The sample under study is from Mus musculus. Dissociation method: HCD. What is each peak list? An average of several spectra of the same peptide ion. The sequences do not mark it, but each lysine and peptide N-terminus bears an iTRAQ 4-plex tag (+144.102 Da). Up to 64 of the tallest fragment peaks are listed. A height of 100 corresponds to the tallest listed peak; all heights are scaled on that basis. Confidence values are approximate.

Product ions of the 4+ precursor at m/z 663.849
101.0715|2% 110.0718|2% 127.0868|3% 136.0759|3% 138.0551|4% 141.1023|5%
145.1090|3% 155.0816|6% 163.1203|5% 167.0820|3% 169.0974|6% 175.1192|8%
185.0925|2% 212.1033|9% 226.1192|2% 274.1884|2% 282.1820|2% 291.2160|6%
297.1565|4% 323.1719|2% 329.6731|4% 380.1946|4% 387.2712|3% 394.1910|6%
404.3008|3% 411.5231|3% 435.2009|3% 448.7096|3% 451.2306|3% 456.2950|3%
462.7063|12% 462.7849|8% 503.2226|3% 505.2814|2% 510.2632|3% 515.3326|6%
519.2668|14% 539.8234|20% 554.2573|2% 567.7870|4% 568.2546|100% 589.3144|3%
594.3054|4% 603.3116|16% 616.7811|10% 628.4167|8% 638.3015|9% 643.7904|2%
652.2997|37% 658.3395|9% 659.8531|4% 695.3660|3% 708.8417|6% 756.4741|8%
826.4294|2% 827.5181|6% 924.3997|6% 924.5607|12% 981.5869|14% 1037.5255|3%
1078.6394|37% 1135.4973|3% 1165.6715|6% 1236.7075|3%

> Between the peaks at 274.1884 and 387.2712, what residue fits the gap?
The gap amounts to 113.0828; the matching residue is leucine or isoleucine (L/I) at residue mass 113.0841.

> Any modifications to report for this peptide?
Yep: phosphorylation on S6.

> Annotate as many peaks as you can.
  175.1192 y1
  274.1884 y2
  387.2712 y3
  515.3326 y4
  628.4167 y5
  756.4741 y6
  827.5181 y7
  924.5607 y8
  462.7849 y8++
  981.5869 y9
  1078.6394 y10
  539.8234 y10++
  1165.6715 y11
  1236.7075 y12
  589.3144 b5
  924.3997 b8
  462.7063 b8++
  1135.4973 b10
  568.2546 b10++
  616.7811 b11++
  652.2997 b12++
  708.8417 b13++
  658.3395 b6-H3PO4
  329.6731 b6-H3PO4++
  826.4294 b8-H3PO4
  1037.5255 b10-H3PO4
  519.2668 b10-H3PO4++
  567.7870 b11-H3PO4++
  603.3116 b12-H3PO4++
  643.7904 b12-NH3++
  659.8531 b13-H3PO4++
  695.3660 b14-H3PO4++
  127.0868 int(PG-CO)
  141.1023 int(PA-CO)
  155.0816 int(PG)
  167.0820 int(SP-H2O)
  169.0974 int(PA)
  185.0925 int(SP)
  212.1033 int(PN)
  226.1192 int(GPA)
  282.1820 int(PAL)
  297.1565 int(PAQ)
  323.1719 int(PGPA)
  380.1946 int(PAPN)
  451.2306 int(PGPAQ)
  101.0715 imm(Q)
  145.1090 cleaved tag

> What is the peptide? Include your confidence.
GSGRSS[+79.9663]PAPNPALASPGPAQLQLVR
Conf.: fairly confident, 95%

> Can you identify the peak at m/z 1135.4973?
m/z 1135.4973 is due to b10, that is, the first 10 residues (GSGRSSPAPN), charge 1+.

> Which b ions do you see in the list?
b5, b8, b10, b11, b12 and b13.